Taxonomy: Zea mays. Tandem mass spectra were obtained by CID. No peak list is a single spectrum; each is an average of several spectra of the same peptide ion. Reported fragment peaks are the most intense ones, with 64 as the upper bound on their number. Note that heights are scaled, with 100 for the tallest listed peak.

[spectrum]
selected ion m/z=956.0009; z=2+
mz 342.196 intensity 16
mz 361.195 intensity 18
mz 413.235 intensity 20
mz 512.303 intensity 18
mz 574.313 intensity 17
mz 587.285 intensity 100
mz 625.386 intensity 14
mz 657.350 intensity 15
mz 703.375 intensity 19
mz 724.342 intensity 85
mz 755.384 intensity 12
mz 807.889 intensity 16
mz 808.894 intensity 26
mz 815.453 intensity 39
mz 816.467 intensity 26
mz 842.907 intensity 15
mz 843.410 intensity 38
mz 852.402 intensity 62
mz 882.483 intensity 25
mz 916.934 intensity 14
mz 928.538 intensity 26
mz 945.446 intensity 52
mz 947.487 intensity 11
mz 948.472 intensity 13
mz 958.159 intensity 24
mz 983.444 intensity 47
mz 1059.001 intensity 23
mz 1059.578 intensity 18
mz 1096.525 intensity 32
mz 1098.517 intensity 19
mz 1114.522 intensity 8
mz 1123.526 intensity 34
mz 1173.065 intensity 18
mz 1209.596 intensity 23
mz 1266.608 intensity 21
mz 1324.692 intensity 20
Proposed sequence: LLAFEQLLMQHPEWR (very high)
Modified residues: none
Molecular formula: C89H135N23O22S
Share of listed intensity explained: 55%
Bond coverage: 9 of 14
Stretches of unproven order: A3-E5, P12-E13, W14-R15
What each peak is: 361.195 y2 +WR, 587.285 y4 +PE, 724.342 y5 +H, 852.402 y6 +Q, 983.444 y7 +M, 1096.525 y8 +L, 1209.596 y9 +L, 842.907 y13^2, 574.313 b5, 815.453 b7 +QL, 928.538 b8 +L, 1059.578 b9 +M, 1324.692 b11 +QH, 947.487 parent-17^2, 816.467 b7 iso1